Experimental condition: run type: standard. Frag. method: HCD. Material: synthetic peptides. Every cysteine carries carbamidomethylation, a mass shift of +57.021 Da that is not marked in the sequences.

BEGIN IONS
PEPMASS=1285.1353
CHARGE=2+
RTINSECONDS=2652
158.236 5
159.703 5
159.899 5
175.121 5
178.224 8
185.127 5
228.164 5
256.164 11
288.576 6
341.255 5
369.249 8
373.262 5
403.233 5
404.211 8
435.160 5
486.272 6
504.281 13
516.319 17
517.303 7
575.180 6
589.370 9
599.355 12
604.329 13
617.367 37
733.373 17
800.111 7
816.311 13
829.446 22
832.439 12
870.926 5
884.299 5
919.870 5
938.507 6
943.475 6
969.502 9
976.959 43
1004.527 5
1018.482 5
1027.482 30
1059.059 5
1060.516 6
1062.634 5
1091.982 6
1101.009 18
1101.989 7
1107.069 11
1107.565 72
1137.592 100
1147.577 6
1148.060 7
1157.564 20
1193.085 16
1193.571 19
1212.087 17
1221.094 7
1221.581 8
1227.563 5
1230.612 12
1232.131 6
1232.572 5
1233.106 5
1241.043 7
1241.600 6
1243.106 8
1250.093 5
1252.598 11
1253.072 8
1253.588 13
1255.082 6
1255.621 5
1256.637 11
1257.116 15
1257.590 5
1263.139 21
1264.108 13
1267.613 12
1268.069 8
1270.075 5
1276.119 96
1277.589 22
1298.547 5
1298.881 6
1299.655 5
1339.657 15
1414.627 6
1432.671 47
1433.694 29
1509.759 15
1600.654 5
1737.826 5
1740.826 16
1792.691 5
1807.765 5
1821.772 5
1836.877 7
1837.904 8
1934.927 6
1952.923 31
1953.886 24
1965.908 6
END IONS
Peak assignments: y(3) +QEK (404.211), y(4) +L (517.303), y(5) +S (604.329), y(6) +E (733.373), y(7) +V (832.439), y(8) +H (969.502), y(10) +PA (1137.592), y(11) +D (1252.598), y(12) +S (1339.657), y(14) +GL (1509.759), y(16) +AC (1740.826), y(16)²⁺ (870.926), y(18) +PD (1952.923), y(18)²⁺ (976.959), y(19)²⁺ +T (1027.482), y(20)²⁺ +F (1101.009), y(21)²⁺ +L (1157.564), y(22)²⁺ +A (1193.085), b(2) +AI (185.127), b(3) +A (256.164), b(4) +L (369.249), b(5) +F (516.319), b(6) +T (617.367), b(8) +PD (829.446), b(10) +AC (1060.516), b(12) +GL (1230.612), b(14) +SD (1432.671), b(17) +PAH (1737.826), b(18) +V (1836.877), b(19) +E (1965.908), b(22)²⁺ +SLQ (1147.577), b(23)²⁺ +E (1212.087), y(18)-H2O (1934.927), y(19)-H2O²⁺ (1018.482), b(6)-H2O (599.355), b(13)-H2O (1299.655), a(4) (341.255), a(6) (589.370), parent-H2O²⁺ (1276.119)
Match: AIALFTPDACGLSDPAHVESLQEK (prob. 99%)
PTMs: only the fixed ones; Elemental formula: C112H177N29O38S; Calculated mass: 2568.2530 Da; Error: +1.2 ppm; Matched intensity: 57%; Neutral mass: 2568.256 Da